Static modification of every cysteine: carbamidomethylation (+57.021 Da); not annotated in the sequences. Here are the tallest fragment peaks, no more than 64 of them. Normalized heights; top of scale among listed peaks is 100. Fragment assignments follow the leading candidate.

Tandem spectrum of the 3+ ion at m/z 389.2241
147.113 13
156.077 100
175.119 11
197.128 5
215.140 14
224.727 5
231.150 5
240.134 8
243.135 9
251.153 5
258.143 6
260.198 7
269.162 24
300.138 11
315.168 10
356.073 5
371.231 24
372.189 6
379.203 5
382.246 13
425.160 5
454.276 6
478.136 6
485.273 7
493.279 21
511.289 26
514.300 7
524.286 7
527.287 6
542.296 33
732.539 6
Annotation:
y1 +H	156.08
y2 +L	269.16
y3 +L	382.25
y4 +E	511.29
b2 +KE	258.14
b3 +G	315.17
b5 +LG	485.27
b6 +G	542.30
y2-H2O	251.15
y4-H2O	493.28
b2-H2O	240.13
b6-H2O	524.29
a6	514.30
LE-CO internal	215.14
LE internal	243.14
Proposed peptides: {"KEGLGGLELLH": 0.99}
PTMs: none; Formula: C52H88N14O16; Precursor mass error: +0.2 ppm; Bond coverage: 8 of 10; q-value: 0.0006; Peptide ends: one end was not made by the enzyme; Stretches of unproven order: K1-E2, L4-G5

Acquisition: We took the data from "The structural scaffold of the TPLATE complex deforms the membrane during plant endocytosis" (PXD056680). The sample comes from Arabidopsis thaliana. Protein cleavage by trypsin.